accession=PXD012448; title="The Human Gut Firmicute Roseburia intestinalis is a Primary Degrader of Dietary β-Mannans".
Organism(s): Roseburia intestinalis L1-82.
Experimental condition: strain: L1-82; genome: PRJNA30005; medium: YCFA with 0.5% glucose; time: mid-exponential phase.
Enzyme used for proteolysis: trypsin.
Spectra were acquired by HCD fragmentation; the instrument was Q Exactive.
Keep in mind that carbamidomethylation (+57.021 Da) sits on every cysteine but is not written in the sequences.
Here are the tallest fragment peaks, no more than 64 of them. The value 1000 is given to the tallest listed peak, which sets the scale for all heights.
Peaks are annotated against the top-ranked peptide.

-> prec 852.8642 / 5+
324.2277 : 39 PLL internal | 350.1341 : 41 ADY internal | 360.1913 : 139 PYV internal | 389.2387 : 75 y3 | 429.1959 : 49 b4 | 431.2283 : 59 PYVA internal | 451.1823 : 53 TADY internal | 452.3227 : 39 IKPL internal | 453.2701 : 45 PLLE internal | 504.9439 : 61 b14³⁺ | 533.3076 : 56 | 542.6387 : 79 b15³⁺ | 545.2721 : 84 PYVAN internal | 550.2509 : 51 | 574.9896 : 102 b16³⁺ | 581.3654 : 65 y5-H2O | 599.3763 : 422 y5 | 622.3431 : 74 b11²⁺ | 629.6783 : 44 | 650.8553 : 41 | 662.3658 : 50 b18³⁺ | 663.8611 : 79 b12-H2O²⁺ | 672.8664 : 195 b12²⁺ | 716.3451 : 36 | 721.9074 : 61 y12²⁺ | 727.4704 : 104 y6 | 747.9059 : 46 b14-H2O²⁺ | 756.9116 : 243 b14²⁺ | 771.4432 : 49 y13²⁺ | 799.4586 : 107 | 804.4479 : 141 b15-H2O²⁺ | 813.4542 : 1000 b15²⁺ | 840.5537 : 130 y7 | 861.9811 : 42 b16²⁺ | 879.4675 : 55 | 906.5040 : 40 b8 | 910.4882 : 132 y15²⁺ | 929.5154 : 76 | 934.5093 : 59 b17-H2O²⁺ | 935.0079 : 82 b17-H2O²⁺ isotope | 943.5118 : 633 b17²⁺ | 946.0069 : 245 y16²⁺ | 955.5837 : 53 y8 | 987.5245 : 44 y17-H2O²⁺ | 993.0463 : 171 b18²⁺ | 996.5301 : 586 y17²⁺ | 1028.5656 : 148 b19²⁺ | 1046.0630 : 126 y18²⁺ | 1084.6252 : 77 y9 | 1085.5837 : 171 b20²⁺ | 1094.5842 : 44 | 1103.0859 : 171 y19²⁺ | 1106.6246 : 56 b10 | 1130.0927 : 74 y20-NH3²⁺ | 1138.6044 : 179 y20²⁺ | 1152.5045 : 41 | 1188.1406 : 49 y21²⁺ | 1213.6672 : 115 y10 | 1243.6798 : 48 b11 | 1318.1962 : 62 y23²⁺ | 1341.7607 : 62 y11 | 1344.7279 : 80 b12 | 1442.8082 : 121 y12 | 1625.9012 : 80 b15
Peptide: LGEELKHVTVHTPAIPYVANVTADYVTKEEDIKPLLEK, 0.99
Modifications: none; Cleavages seen: 25 of 37; Species: Roseburia intestinalis; Neutral mass: 4259.285 Da; Residues the ladder does not order: L1-E4, L5-V8, T9-V10, P13-A14, D24-Y25, P34-L35, L36-K38